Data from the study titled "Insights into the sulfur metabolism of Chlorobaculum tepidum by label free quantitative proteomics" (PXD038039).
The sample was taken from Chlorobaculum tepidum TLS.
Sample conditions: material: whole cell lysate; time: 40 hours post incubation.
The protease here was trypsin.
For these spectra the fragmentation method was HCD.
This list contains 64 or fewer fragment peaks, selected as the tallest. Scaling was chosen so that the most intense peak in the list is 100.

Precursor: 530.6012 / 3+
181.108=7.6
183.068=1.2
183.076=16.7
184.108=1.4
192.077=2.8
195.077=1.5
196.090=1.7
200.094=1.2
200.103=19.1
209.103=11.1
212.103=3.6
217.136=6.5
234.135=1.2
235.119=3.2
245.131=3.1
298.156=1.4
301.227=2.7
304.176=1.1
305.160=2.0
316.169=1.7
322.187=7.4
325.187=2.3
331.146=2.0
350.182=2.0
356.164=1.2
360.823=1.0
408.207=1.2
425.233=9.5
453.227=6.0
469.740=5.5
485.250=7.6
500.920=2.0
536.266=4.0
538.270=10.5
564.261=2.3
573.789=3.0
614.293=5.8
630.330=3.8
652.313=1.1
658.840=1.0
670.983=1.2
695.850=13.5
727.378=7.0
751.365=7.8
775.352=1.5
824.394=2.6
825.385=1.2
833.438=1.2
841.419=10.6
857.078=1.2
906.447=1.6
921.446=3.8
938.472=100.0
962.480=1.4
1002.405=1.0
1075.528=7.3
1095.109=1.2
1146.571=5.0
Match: AQMLAHPNLEYFR
Match confidence: confident
Matched intensity: 85%
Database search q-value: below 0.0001
Observed mass: 1588.782 Da
Peak annotations: [(938.472, "y7"), (200.103, "b2"), (183.076, "b2-NH3"), (695.850, "y11^2+"), (209.103, "internal AH"), (841.419, "y6"), (538.270, "y8^2+"), (751.365, "y12-NH3^2+"), (485.250, "y3"), (181.108, "internal AH-CO"), (322.187, "y2"), (1075.528, "y8"), (727.378, "y5"), (217.136, "internal ML-CO"), (453.227, "internal MLAH"), (614.293, "y4"), (469.740, "y7^2+"), (1146.571, "y9"), (921.446, "y7-NH3"), (630.330, "y10^2+"), (212.103, "internal PN"), (235.119, "internal HP"), (245.131, "internal ML"), (573.789, "y9^2+"), (824.394, "y6-NH3"), (325.187, "internal PNL"), (331.146, "b3"), (305.160, "y2-NH3"), (316.169, "internal MLA"), (184.108, "internal PN-CO"), (304.176, "y2-H2O")]